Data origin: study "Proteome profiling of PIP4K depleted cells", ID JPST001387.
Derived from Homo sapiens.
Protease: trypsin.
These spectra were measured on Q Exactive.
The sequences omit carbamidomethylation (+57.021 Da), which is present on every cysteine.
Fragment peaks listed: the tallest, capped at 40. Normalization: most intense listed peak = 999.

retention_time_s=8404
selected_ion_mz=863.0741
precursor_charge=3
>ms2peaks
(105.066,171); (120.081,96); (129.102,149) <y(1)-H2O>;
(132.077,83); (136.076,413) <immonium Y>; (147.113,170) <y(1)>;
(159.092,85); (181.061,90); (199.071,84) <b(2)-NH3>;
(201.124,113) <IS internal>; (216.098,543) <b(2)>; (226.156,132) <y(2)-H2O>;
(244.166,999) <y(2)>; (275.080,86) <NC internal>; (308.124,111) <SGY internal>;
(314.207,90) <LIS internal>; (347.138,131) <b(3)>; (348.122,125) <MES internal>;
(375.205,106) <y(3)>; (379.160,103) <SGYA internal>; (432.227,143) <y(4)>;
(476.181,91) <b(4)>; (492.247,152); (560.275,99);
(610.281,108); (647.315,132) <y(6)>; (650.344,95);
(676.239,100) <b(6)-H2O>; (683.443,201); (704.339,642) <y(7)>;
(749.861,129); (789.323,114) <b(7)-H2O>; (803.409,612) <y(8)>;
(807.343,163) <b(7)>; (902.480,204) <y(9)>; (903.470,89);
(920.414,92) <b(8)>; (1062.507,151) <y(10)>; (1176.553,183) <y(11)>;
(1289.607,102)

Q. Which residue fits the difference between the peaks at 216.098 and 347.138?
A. The gap amounts to 131.040; the matching residue is methionine (M) at residue mass 131.040.

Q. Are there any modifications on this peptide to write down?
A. No, none.

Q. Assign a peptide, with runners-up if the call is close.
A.
- SQMESMLISGYALNCVVGSQGMPK: confident